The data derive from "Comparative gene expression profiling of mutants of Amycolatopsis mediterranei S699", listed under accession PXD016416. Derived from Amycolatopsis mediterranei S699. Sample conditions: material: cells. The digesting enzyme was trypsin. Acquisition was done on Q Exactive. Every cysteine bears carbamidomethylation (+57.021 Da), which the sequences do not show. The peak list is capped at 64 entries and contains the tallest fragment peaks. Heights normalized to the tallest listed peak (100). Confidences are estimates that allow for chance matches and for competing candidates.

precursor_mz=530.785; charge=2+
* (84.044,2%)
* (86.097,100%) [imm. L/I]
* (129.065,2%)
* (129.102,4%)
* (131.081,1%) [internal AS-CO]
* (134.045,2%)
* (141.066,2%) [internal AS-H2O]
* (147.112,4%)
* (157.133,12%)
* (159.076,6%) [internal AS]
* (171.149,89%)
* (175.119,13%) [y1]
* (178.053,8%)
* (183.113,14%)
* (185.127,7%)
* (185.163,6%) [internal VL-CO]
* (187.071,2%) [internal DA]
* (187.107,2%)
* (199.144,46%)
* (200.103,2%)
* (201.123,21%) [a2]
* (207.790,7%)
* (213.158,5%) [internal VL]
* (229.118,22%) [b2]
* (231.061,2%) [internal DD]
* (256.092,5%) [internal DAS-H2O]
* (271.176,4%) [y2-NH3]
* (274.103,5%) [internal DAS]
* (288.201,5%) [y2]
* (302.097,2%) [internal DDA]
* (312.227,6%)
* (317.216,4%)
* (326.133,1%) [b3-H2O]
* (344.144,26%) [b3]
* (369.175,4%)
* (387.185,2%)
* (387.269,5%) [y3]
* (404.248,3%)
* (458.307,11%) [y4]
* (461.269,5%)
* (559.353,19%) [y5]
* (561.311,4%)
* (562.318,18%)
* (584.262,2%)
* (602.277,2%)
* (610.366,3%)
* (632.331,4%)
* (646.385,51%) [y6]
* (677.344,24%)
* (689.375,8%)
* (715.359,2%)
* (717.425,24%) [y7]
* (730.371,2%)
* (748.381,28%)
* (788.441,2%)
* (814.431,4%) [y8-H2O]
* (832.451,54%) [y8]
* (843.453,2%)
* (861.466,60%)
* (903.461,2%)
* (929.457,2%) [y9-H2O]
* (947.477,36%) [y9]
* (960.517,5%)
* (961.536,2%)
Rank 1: LDDASTAVLR 0.99
Molecular formula: C44H77N13O17
Matched intensity: 53%
Source protein: Glucose-6-phosphate isomerase (RAM_14265, A0A9R0NVF2)
Taxon: Amycolatopsis mediterranei
Order not shown by the fragments: none
Further peaks fit a co-eluting peptide: VVLADTGSGIK/2 at m/z 530.31, with y1 147.112, b2 199.144, b3 312.227, y3 317.216, y4 404.248, y5 461.269, y6 562.318, y7 677.344, y8 748.381, y9 861.466